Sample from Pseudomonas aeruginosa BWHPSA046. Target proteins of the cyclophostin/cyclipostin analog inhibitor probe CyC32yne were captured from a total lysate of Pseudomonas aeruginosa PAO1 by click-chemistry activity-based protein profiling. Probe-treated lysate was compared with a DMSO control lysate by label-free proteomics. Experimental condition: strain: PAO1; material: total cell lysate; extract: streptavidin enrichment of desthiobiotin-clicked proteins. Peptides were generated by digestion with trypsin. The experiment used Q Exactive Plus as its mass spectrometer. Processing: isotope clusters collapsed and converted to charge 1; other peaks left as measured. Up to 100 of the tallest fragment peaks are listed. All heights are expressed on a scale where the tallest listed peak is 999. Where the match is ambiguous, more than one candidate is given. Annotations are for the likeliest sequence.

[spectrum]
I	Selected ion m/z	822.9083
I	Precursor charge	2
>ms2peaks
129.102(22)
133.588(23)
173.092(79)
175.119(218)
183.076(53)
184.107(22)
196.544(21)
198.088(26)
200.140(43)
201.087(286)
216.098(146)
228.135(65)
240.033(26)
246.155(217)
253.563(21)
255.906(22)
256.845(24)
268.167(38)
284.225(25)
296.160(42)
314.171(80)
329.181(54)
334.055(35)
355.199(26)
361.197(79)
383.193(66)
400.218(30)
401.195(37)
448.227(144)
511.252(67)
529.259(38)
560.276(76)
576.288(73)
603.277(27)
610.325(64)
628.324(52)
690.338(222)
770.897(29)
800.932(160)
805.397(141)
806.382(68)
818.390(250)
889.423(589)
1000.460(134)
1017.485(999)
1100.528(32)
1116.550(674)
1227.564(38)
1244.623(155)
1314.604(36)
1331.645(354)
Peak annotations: 173.092 is a2, 175.119 is y1, 183.076 is b2-18, 198.088 is SQ-18 internal, 200.140 is QV-28 internal, 201.087 is b2, 216.098 is SQ internal, 228.135 is QV internal, 296.160 is b3-18, 314.171 is b3, 329.181 is LSQ internal, 361.197 is y2, 383.193 is b4-18, 400.218 is ALSQ internal, 448.227 is y3, 511.252 is b5-18, 529.259 is b5, 576.288 is y4, 610.325 is b6-18, 628.324 is b6, 690.338 is y5, 818.390 is y6, 889.423 is y7, 1000.460 is y8-17, 1017.485 is y8, 1116.550 is y9, 1244.623 is y10, 1314.604 is y11-17, 1331.645 is y11
Leading candidate: EALSQVQAQNQSWR
ID confidence: almost certain
PTMs: none
Precursor mass error: +0.3 ppm
Matched intensity: 82%
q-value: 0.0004
From protein: Motility hub protein FimV (fimV, Q9HZA6)
Species: Pseudomonas aeruginosa
Order not shown by the fragments: E1-A2